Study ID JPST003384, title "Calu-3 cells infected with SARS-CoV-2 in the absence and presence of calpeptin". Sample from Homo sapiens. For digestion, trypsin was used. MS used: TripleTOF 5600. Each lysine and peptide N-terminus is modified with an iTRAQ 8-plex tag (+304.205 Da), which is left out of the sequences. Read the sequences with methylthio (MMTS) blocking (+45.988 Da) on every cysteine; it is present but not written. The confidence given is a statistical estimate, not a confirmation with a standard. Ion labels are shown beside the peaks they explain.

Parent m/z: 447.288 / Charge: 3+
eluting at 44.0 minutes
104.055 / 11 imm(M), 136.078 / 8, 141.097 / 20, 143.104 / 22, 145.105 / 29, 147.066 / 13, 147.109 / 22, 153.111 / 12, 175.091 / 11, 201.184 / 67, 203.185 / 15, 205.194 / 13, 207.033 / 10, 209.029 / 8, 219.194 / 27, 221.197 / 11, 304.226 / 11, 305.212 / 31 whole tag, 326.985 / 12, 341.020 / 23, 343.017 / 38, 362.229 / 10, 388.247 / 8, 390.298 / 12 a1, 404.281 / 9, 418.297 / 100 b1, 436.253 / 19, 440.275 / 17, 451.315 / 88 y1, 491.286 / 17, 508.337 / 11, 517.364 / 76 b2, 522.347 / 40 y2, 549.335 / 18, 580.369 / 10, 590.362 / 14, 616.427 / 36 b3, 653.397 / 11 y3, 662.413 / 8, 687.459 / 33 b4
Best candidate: IVVAMAK (confidence 90%)
Modified residues: only the fixed ones
Calculated monoisotopic mass: 1338.8519 Da
Explained intensity: 46%
From protein: Enoyl-CoA hydratase, mitochondrial (ECHS1, P30084)
Position in protein: 235-241
Taxon: Homo sapiens
Precursor neutral mass: 1338.842 Da
Residues whose order the peaks leave open: none